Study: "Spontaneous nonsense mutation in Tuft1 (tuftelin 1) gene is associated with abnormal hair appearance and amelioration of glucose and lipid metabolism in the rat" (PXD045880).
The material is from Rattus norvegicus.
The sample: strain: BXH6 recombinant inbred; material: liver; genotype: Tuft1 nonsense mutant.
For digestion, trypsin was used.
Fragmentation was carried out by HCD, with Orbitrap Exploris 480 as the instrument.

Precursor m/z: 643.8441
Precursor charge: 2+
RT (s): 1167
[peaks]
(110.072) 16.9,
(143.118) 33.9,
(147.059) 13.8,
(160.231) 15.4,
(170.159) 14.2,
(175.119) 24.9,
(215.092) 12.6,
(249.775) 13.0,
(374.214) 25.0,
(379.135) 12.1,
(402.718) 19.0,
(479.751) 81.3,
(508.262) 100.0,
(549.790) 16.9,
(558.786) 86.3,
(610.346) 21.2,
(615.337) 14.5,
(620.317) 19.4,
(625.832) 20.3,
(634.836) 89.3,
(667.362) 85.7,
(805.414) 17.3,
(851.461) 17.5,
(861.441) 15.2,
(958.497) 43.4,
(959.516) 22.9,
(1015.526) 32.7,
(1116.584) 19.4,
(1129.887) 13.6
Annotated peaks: y1 at 175.119; y4 at 374.214; y6 at 610.346; y7 at 667.362; y8 2+ at 402.718; y9 at 861.441; y10 at 958.497; y10 2+ at 479.751; y11 at 1015.526; y11 2+ at 508.262; y12 at 1116.584; y12 2+ at 558.786; y13 2+ at 615.337; b7 at 620.317; y12-H2O 2+ at 549.790; a2 at 143.118; precursor-H2O 2+ at 634.836; H immonium at 110.072
Suggested sequence: GLTGPGHGHVAAGR
Certainty: 99%
Not ruled out: nothing close
PTMs: none
Chemical formula: C54H87N21O16
Error: +7.5 ppm
Share of listed intensity explained: 81%
Backbone bonds with an ion: 10 of 13
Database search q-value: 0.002
Source protein: Scaffold attachment factor B2 (Safb2, A0A8I6AJV7)
Taxon: Rattus norvegicus
Measured neutral mass: 1285.674 Da
Residues the ladder does not order: H9-V10, A11-G13